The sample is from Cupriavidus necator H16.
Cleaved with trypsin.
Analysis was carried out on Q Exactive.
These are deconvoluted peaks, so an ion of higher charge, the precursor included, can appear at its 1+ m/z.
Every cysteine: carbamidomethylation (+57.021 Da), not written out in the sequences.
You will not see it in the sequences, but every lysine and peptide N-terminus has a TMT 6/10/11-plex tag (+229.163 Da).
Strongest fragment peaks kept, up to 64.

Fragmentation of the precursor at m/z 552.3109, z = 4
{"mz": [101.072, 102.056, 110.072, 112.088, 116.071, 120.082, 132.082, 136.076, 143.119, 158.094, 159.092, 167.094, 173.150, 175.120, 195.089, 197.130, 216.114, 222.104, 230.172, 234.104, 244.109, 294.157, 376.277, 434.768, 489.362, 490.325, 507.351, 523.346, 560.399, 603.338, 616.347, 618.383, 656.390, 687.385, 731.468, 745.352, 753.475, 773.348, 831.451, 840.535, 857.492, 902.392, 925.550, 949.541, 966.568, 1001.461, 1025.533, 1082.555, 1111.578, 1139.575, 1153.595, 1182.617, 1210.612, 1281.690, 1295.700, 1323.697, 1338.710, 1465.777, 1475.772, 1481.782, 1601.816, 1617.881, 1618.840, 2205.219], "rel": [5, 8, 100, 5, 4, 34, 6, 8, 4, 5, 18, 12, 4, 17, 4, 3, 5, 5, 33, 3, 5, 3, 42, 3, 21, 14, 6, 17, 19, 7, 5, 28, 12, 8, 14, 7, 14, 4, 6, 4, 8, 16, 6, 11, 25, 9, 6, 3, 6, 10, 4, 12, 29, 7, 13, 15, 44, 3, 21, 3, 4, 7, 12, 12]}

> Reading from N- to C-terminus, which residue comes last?
Arginine [R].

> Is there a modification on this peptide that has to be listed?
None to report.

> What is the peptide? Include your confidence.
  FLQLHGWEPGRPVVWR 99%

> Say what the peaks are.
101.072 (imm. Q), 102.056 (imm. E), 110.072 (imm. H), 112.088 (imm. R-NH3), 120.082 (imm. F), 158.094 (y1-NH3), 159.092 (imm. W), 167.094 (int. HG-CO), 175.120 (y1), 195.089 (int. HG), 197.130 (int. PV), 216.114 (int. GW-CO), 230.172 (tag ion), 244.109 (int. GW), 434.768 (b5 2+), 490.325 (b2), 618.383 (b3), 656.390 (y5), 731.468 (b4), 925.550 (b6), 949.541 (y8-NH3), 966.568 (y8), 1281.690 (y10), 1338.710 (y11), 1475.772 (y12)

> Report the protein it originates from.
Lytic murein transglycosylase B (mltB, Q0KDG6), residues 255 to 270.